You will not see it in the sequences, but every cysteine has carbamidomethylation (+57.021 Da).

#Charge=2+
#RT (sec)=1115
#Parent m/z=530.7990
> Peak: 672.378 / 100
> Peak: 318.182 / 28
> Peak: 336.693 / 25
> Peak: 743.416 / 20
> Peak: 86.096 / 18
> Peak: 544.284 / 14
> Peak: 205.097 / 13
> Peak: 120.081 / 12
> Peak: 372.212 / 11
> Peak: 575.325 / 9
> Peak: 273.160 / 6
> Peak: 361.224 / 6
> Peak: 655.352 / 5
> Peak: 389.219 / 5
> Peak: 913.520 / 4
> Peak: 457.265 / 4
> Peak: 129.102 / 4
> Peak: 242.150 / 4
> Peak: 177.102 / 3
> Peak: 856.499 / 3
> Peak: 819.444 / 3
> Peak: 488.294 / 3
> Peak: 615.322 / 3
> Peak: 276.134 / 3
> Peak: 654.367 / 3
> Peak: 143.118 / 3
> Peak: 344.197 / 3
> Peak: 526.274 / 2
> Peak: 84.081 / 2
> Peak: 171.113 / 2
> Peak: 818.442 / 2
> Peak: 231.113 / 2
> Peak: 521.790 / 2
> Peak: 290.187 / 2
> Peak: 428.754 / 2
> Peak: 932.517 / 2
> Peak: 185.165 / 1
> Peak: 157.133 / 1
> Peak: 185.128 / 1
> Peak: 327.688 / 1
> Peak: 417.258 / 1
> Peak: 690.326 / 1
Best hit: FGLAPSANRK - 99%
Elemental formula: C47H77N15O13
Monoisotopic mass: 1059.5825 Da
Precursor error: +0.9 ppm
Explained intensity: 89%
Order taken from the database: N8-K10
Identified fragments:
- 417.258: y3
- 488.294: y4
- 575.325: y5
- 672.378: y6
- 336.693: y6^2
- 743.416: y7
- 372.212: y7^2
- 856.499: y8
- 428.754: y8^2
- 913.520: y9
- 457.265: y9^2
- 205.097: b2
- 318.182: b3
- 389.219: b4
- 129.102: y1-H2O
- 654.367: y6-H2O
- 655.352: y6-NH3
- 327.688: y6-H2O^2
- 177.102: a2
- 290.187: a3
- 361.224: a4
- 521.790: precursor-H2O^2
- 143.118: int. GL-CO
- 157.133: int. LA-CO
- 171.113: int. GL
- 185.128: int. LA
- 242.150: int. GLA
- 526.274: int. PSANR
- 84.081: imm(K-NH3)
- 86.096: imm(L/I)
- 120.081: imm(F)

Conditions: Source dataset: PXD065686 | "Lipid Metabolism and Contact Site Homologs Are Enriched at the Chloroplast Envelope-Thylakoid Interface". The sample was prepared from Lathyrus oleraceus. Sample conditions: material: chloroplast membrane fraction; extract: sucrose gradient membrane fraction, in-gel tryptic digest. Enzymatic digestion was performed using trypsin. Acquisition was done on Orbitrap Eclipse.